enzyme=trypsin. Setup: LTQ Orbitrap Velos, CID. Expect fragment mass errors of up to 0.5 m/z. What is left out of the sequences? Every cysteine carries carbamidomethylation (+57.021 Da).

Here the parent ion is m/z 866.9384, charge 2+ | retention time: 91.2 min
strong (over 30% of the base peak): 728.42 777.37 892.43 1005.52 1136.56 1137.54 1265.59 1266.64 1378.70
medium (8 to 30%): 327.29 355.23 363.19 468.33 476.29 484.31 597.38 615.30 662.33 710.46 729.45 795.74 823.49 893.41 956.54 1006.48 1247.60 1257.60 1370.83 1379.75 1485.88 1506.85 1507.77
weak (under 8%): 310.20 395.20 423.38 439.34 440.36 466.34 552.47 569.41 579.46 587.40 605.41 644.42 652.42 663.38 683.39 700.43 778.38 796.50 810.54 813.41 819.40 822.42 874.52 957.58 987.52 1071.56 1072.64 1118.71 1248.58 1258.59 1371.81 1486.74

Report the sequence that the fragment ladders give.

The precursor appears at m/z 866.9384 with charge 2+; its neutral mass is 1731.862 Da.

Reading the y ions from the C-terminus, with water plus a proton (19.018) as the start:
y 363.19: +344.17 = a stretch of undetermined residues
y 476.29: +113.10 = L/I
y 605.41: +129.12 = E
y 662.33: +56.92 = G
y 777.37: +115.04 = D
y 892.43: +115.06 = D
y 1005.52: +113.09 = L/I
y 1136.56: +131.04 = M
y 1265.59: +129.03 = E
y 1378.70: +113.11 = L/I
y 1506.85: +128.15 = a gap, perhaps K/Q, or A + G
Beyond the last y ion, up to the whole peptide (MH+): 226.02 = a gap, perhaps E + P, or L/I + L/I

With a proton (1.007) as the starting point, the b ladder from the N-terminus reads:
b 355.23: +354.22 = a stretch of undetermined residues
b 468.33: +113.10 = L/I
b 597.38: +129.05 = E
b 728.42: +131.04 = M
b 956.54: +228.12 = a gap, perhaps D + L/I, or E + V, or M + P, or N + N
b 1071.56: +115.02 = D
b 1257.60: +186.04 = a gap, perhaps W, or A + D, or E + G, or S + V
b 1370.83: +113.23 = L/I
b 1485.88: +115.05 = D
Last b -> MH+ - H2O (whole peptide): 228.98 = a gap, perhaps D + N, or K/Q + T

Putting the steps together: (226.02 Da)(128.15 Da)LEMLDDGELD(228.98 Da). This is not a full sequence. Read L as L or I.

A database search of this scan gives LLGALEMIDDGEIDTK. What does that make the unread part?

226.02 = LL (calculated 226.168)
128.15 = GA (calculated 128.059)
228.98 = TK (calculated 229.143)
Peptide mass: 1731.860 Da (calculated).

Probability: 99%
Peaks accounted for: y3 = 363.19 | y4 = 476.29 | y5 = 605.41 | y6 = 662.33 | y7 = 777.37 | y8 = 892.43 | y9 = 1005.52 | y10 = 1136.56 | y11 = 1265.59 | y12 = 1378.70 | y14 = 1506.85 | y15++ = 810.54 | b4 = 355.23 | b5 = 468.33 | b6 = 597.38 | b7 = 728.42 | b9 = 956.54 | b10 = 1071.56 | b12 = 1257.60 | b13 = 1370.83 | b14 = 1485.88 | y5-H2O = 587.40 | y6-H2O = 644.42 | y8-H2O = 874.52 | y9-H2O = 987.52 | y11-H2O = 1247.60 | b6-H2O = 579.46 | b7-H2O = 710.46 | b8-H2O = 823.49 | a4 = 327.29 | a5 = 440.36 | a6 = 569.41 | a7 = 700.43 | y6 13C = 663.38 | b7 13C = 729.45 | y7 13C = 778.38 | y8 13C = 893.41 | b9 13C = 957.58 | y9 13C = 1006.48 | y10 13C = 1137.54 | b12 13C = 1258.59 | y11 13C = 1266.64 | b13 13C = 1371.81 | y12 13C = 1379.75 | b14 13C = 1486.74 | y14 13C = 1507.77